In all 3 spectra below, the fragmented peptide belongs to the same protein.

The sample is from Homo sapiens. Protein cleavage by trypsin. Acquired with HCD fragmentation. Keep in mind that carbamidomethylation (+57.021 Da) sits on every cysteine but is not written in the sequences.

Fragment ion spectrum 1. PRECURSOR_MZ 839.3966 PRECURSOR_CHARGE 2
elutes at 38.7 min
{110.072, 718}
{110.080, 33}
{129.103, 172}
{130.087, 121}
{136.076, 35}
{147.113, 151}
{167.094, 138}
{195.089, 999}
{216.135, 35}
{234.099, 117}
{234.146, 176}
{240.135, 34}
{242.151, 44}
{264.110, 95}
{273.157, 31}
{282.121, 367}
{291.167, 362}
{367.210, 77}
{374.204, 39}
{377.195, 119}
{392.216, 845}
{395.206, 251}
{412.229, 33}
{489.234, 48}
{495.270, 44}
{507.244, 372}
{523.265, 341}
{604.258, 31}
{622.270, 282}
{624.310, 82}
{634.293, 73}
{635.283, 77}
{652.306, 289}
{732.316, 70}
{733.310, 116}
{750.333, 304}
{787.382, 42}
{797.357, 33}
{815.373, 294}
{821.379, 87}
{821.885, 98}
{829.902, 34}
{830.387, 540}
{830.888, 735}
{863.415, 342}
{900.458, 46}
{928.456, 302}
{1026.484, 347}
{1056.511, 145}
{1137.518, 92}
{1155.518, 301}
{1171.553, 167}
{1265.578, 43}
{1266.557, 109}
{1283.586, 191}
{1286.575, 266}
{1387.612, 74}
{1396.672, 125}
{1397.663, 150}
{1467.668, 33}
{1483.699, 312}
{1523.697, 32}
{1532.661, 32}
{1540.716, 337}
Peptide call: HGSLQEYLQN[Deamidated]DTGSK
Confidence in the match: 99%
Peak annotations: imm H = 110.07 | y1-H2O = 129.10 | y1-NH3 = 130.09 | imm Y = 136.08 | y1 = 147.11 | a2 = 167.09 | b2 = 195.09 | y2-H2O = 216.14 | y2 = 234.15 | int LQ = 242.15 | b3-H2O = 264.11 | y3-H2O = 273.16 | b3 = 282.12 | y3 = 291.17 | a4 = 367.21 | y4-H2O = 374.20 | b4-H2O = 377.20 | y4 = 392.22 | b4 = 395.21 | y5-H2O = 489.23 | a5 = 495.27 | y5 = 507.24 | b5 = 523.27 | y6-H2O = 604.26 | y6 = 622.27 | a6 = 624.31 | b6-H2O = 634.29 | b6-NH3 = 635.28 | b6 = 652.31 | y7-H2O = 732.32 | y7-NH3 = 733.31 | y7 = 750.33 | a7 = 787.38 | b7-H2O = 797.36 | b7 = 815.37 | precursor-H2O++ = 830.39 | precursor-NH3++ = 830.89 | y8 = 863.42 | a8 = 900.46 | b8 = 928.46 | y9 = 1026.48 | b9 = 1056.51 | y10-H2O = 1137.52 | y10 = 1155.52 | b10 = 1171.55 | y11-H2O = 1265.58 | y11-NH3 = 1266.56 | y11 = 1283.59 | b11 = 1286.58 | b12 = 1387.61 | y12 = 1396.67 | y12 isotope = 1397.66 | y13 = 1483.70 | y14-NH3 = 1523.70 | y14 = 1540.72

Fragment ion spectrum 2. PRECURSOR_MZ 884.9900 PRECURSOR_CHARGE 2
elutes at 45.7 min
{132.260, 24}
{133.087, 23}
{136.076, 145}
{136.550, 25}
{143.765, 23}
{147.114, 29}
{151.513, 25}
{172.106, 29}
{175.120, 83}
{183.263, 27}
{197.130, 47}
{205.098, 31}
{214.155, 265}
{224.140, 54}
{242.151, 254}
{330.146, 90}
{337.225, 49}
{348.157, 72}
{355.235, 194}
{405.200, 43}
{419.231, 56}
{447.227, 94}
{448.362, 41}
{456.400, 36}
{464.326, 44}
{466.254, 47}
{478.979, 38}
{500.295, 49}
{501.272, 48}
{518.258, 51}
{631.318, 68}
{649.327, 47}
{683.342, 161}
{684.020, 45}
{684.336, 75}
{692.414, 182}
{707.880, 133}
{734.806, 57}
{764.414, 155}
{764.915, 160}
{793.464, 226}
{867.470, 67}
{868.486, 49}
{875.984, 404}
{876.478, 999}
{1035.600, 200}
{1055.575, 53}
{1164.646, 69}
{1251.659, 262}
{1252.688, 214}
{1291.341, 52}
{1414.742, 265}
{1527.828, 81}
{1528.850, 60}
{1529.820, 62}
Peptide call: QLLYSENKTGSFLIR
Confidence in the match: 99%
Peak annotations: imm Y = 136.08 | y1 = 175.12 | a2 = 214.16 | b2-H2O = 224.14 | b2 = 242.15 | b3-H2O = 337.23 | b3 = 355.24 | b4-H2O = 500.30 | b4-NH3 = 501.27 | y6 = 692.41 | y12++ = 707.88 | y13++ = 764.41 | y13++ isotope = 764.92 | y7 = 793.46 | precursor-H2O++ = 875.98 | precursor-NH3++ = 876.48 | y9 = 1035.60 | y10 = 1164.65 | y12 = 1414.74 | y13 = 1527.83

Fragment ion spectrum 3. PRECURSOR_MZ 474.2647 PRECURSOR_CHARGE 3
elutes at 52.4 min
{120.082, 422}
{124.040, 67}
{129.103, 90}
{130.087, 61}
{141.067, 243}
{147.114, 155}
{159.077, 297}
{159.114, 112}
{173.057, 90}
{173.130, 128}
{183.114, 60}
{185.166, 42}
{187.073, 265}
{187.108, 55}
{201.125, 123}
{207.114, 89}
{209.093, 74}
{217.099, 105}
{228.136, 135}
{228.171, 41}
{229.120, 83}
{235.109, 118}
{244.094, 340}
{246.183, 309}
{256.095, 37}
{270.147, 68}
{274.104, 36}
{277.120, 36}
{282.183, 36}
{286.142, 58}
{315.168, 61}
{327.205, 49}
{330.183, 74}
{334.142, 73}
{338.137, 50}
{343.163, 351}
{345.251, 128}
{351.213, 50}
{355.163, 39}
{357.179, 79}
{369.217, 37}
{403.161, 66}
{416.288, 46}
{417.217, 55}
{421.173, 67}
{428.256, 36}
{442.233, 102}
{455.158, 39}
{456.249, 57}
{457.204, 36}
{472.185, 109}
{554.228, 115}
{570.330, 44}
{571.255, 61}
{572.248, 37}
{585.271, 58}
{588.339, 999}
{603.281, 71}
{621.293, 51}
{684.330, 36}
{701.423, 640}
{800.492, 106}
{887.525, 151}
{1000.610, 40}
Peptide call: GEFSLSVLDGAVVK
Confidence in the match: 99%
Peak annotations: imm F = 120.08 | y1-H2O = 129.10 | y1-NH3 = 130.09 | y1 = 147.11 | a2 = 159.08 | int SV-CO = 159.11 | int DG = 173.06 | y3++ = 173.13 | int SL-H2O = 183.11 | b2 = 187.07 | int SV = 187.11 | int SL = 201.13 | int FS-CO = 207.11 | int FS-H2O = 217.10 | int GAV = 228.14 | y2-H2O = 228.17 | int LD = 229.12 | int FS = 235.11 | int DGA = 244.09 | y2 = 246.18 | int EF = 277.12 | int LDG = 286.14 | int GAVV = 327.21 | b3 = 334.14 | int DGAV = 343.16 | y3 = 345.25 | y7++ = 351.21 | int LDGA = 357.18 | b4-H2O = 403.16 | y4 = 416.29 | b4 = 421.17 | y6-H2O = 570.33 | y6 = 588.34 | b6-H2O = 603.28 | b6 = 621.29 | y7 = 701.42 | y8 = 800.49 | y9 = 887.53 | y10 = 1000.61

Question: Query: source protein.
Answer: Tyrosine-protein kinase FRK (FRK, P42685).

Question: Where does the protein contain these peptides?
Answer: QLLYSENKTGSFLIR (129-143), GEFSLSVLDGAVVK (150-163), HGSLQEYLQNDTGSK (311-325).

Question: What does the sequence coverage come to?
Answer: 9%, that is 44 of 505 residues.